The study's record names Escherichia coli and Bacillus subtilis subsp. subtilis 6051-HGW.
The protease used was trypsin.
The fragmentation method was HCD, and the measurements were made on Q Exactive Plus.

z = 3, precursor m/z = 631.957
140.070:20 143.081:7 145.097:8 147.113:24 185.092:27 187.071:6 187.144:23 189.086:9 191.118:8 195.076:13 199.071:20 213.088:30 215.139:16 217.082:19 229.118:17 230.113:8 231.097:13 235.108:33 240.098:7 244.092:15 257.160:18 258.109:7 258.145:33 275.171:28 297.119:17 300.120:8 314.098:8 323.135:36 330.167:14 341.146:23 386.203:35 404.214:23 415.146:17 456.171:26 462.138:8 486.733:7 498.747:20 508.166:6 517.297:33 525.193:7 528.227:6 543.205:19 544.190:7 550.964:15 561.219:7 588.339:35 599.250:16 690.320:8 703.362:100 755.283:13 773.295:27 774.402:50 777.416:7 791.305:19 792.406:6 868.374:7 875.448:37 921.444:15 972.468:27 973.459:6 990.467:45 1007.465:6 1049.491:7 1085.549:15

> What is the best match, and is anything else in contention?
ETQDSETLDTADALEQK - 99%

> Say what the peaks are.
y1 (147.11), y2 (275.17), y3 (404.21), y4 (517.30), y5 (588.34), y6 (703.36), y7 (774.40), y8 (875.45), y9 (990.47), b2 (231.10), b5 (561.22), b7 (791.31), y2-H2O (257.16), y2-NH3 (258.15), y3-H2O (386.20), y9-H2O (972.47), y9-NH3 (973.46), y9-H2O 2+ (486.73), y10-H2O (1085.55), b2-H2O (213.09), b3-H2O (341.15), b4-H2O (456.17), b5-H2O (543.21), b5-NH3 (544.19), b7-H2O (773.30), AD internal (187.07), TL-CO internal (187.14), SE-CO internal (189.09), SE-H2O internal (199.07), TL internal (215.14), SE internal (217.08), LD internal (229.12), TQ internal (230.11), EQ-H2O internal (240.10), QD internal (244.09), EQ internal (258.11), TLD internal (330.17)

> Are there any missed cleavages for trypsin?
Zero missed sites.

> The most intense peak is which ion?
The peak at m/z 703.362 comes from y6, that is, the last 6 residues (DALEQK), charge 1+.